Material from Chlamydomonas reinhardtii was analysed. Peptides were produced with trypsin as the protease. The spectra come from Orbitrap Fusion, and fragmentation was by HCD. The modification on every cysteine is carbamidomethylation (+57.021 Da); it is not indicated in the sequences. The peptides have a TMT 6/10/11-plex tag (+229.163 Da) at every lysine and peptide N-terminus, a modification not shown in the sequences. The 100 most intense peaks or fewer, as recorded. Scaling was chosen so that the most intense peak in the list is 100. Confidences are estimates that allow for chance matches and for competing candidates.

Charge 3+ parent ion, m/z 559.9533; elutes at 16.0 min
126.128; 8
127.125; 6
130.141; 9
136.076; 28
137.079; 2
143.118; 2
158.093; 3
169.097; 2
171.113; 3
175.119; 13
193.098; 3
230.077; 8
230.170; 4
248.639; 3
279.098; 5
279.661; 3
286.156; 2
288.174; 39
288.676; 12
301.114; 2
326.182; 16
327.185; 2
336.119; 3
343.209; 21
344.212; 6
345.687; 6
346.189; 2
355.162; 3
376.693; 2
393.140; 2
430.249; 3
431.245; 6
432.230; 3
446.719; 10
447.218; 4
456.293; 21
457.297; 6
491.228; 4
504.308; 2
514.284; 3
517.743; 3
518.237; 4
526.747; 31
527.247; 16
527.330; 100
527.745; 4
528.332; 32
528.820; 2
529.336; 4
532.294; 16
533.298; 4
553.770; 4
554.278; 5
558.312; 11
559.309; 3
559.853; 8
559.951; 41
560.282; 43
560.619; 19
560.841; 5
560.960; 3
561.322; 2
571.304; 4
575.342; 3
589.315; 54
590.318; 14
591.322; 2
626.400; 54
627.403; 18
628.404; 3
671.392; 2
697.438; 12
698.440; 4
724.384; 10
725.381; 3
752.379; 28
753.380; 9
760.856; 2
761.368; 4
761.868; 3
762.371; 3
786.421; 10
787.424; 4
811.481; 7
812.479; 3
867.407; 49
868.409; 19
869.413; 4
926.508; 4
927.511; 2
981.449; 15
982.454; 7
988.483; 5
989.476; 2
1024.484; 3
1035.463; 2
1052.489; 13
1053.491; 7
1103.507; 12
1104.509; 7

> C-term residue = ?
The residue is arginine (R).

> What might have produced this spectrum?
{"EAQLDSDDPFRR": "high, 99%"}

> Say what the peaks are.
prec+++ M+1	560.282
prec+++	559.951
y4++	288.174
prec+++ M+2	560.619
y1	175.119
y4++ M+1	288.676
b8	1103.507
b3	558.312
b5	786.421
y7++	446.719
tag reporter	130.141
tag reporter	126.128
b8 M+1	1104.509
tag reporter	127.125
y5++	345.687
prec-NH3+++	554.278
b7	988.483
y7++ M+1	447.218
intact tag	230.170
b5 M+1	787.424
y4	575.342
y4-NH3++	279.661
y1-NH3	158.093
b2	430.249
y5++ M+1	346.189
b4	671.392

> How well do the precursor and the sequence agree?
Calculated m/z: 559.9513; error: +3.6 ppm.